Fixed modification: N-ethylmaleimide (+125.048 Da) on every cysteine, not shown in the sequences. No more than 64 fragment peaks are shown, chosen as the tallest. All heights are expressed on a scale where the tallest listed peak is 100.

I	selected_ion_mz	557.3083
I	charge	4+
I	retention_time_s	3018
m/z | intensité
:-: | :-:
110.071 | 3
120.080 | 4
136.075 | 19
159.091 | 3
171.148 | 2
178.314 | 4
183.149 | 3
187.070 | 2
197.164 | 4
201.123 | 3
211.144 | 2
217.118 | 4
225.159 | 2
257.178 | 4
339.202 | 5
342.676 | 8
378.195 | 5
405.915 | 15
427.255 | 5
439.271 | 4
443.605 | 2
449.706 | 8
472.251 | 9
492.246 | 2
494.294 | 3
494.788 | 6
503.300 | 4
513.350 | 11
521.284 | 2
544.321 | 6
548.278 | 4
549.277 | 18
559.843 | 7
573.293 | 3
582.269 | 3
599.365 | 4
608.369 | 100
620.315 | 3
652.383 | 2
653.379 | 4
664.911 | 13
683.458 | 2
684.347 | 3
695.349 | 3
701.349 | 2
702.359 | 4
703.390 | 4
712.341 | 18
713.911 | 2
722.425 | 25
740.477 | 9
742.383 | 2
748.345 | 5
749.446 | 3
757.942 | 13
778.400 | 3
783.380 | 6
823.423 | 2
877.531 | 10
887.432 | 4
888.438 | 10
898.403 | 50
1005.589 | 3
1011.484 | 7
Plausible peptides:
#1 YRASAYADLPIQHGGIPLRK (confidence 0.99)
Modified residues: none
Molecular formula: C101H160N30O27
Calculated monoisotopic mass: 2225.2069 Da
Precursor error: -1.3 ppm
Share of listed intensity explained: 75%
Cleavages seen: 11 of 19
Neutral mass: 2225.204 Da
Annotation: 513.350: y4+, 257.178: y4++, 683.458: y6+ +GI, 740.477: y7+ +G, 877.531: y8+ +H, 439.271: y8++, 1005.589: y9+ +Q, 503.300: y9++, 559.843: y10++ +I, 608.369: y11++ +P, 405.915: y11+++, 664.911: y12++ +L, 443.605: y12+++, 722.425: y13++ +D, 757.942: y14++ +A, 549.277: b5+, 712.341: b6+ +Y, 783.380: b7+ +A, 898.403: b8+ +D, 449.706: b8++, 1011.484: b9+ +L, 494.788: y9-NH3++, 713.911: y13-NH3++, 521.284: a5+, 684.347: a6+, 183.149: int(LP-CO), 187.070: int(AD), 211.144: int(LP), 339.202: int(PIQ), 110.071: imm H, 136.075: imm Y

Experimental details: Species listed for the study: Yarrowia lipolytica and Rhodotorula toruloides. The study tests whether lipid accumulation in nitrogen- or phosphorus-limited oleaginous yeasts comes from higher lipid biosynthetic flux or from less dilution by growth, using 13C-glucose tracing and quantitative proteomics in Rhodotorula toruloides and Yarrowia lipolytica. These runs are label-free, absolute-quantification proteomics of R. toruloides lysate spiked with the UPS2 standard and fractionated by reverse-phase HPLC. Conditions of this sample: strain: IFO0880; material: cells; method: label-free data-dependent acquisition, Orbitrap Fusion Lumos. The protein sample was treated with trypsin for digestion. Fragmented using HCD.